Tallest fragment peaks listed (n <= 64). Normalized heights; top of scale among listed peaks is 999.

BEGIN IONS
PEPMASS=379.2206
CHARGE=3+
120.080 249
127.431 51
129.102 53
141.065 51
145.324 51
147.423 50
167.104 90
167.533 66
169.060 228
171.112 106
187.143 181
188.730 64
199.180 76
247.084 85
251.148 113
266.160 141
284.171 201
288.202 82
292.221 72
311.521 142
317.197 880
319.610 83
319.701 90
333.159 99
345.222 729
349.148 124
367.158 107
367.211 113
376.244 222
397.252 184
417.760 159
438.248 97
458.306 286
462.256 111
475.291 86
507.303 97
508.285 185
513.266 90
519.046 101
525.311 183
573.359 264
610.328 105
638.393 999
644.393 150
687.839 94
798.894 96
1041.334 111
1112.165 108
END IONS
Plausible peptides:
1. EGPTLLQLHK - 99%
Theoretical neutral mass: 1134.6397 Da | Mass error: +0.2 ppm | Share of listed intensity explained: 47% | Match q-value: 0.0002 | Order not shown by the fragments: E1-G2, P3-T4, H9-K10
What each peak is: 129.102 -> y1-H2O, 169.060 -> b2-H2O, 266.160 -> y2-H2O, 284.171 -> y2, 317.197 -> y8+++, 319.701 -> y5++, 367.158 -> b4-H2O, 376.244 -> y6++, 397.252 -> y3, 417.760 -> y7-H2O++, 475.291 -> y8++, 507.303 -> y4-H2O, 508.285 -> y4-NH3, 525.311 -> y4, 638.393 -> y5

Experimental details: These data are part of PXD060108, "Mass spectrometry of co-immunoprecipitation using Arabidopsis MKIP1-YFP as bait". The analysed material came from Arabidopsis thaliana. Recorded for this sample: strain: Col-0; extract: anti-YFP co-immunoprecipitate. Digest: trypsin. Which instrument? Q Exactive. Fragments with a clear isotope pattern were recalculated as singly charged ions.